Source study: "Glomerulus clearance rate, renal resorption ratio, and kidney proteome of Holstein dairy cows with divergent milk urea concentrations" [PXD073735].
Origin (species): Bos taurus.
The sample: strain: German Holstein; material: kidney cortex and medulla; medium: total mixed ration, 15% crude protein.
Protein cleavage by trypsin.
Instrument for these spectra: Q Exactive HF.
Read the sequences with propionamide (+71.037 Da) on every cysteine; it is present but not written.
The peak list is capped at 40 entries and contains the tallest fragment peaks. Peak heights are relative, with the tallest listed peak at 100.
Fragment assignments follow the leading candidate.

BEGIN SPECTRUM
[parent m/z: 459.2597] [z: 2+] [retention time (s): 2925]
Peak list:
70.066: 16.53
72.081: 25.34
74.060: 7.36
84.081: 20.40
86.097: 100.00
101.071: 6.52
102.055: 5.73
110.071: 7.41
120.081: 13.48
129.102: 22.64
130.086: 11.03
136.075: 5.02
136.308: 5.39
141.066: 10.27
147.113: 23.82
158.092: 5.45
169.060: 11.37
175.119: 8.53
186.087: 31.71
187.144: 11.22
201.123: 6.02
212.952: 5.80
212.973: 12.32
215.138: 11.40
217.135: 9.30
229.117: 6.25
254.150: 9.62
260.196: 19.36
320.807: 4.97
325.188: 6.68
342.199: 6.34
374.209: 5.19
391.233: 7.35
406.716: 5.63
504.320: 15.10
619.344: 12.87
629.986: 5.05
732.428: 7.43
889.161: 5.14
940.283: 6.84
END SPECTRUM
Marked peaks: 147.113 y1 +K; 260.196 y2 +I; 391.233 y3 +M; 504.320 y4 +I; 619.344 y5 +D; 732.428 y6 +L; 186.087 b2 +AN; 129.102 y1-18; 130.086 y1-17; 374.209 y3-17; 169.060 b2-17; 158.092 a2; 201.123 LD-28 internal; 229.117 LD internal; 342.199 LDI internal; 84.081 imm K-17; 86.097 imm L/I
Leading candidate: ANLDIMIK, very high, 99%
Formula: C40H72N10O12S
Precursor error: -0.4 ppm
Explained intensity: 60%
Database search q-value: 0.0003